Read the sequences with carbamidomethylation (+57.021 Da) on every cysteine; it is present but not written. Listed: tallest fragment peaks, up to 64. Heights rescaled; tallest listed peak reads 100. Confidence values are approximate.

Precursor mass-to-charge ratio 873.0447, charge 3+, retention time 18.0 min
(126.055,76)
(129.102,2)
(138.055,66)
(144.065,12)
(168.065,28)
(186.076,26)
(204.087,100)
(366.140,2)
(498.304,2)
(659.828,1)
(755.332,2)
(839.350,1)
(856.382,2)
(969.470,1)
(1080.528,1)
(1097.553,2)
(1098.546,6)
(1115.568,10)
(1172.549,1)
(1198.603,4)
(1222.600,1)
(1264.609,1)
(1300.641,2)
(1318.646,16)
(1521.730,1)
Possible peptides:
1) STEVSN(HexNAc5Hex3)HTLK (fairly confident, 90%)
Molecular formula: C104H173N19O58
Precursor error: -1.9 ppm
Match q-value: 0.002
Protein match: Angiotensin-converting enzyme (Ace, P09470)
Organism: Mus musculus
Neutral mass: 2616.112 Da
Stretches of unproven order: S1-N6
Marked peaks:
(126.055,76) = unassigned
(129.102,2) = y1-H2O
(138.055,66) = HexNAc fragment
(144.065,12) = HexNAc fragment
(168.065,28) = HexNAc-2H2O
(186.076,26) = HexNAc-H2O
(204.087,100) = HexNAc
(366.140,2) = HexHexNAc
(498.304,2) = y4
(659.828,1) = Y1 2+
(755.332,2) = b7
(839.350,1) = b8-NH3
(856.382,2) = b8
(969.470,1) = b9
(1080.528,1) = unassigned
(1097.553,2) = unassigned
(1098.546,6) = unassigned
(1115.568,10) = Y0
(1172.549,1) = unassigned
(1198.603,4) = unassigned
(1222.600,1) = unassigned
(1264.609,1) = unassigned
(1300.641,2) = unassigned
(1318.646,16) = Y1
(1521.730,1) = Y2

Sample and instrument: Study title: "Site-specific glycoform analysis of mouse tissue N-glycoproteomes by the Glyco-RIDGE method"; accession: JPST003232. The sample analysed here came from Mus musculus. Recorded for this sample: material: testis. The digesting enzyme was trypsin. Which instrument? LTQ Orbitrap Velos.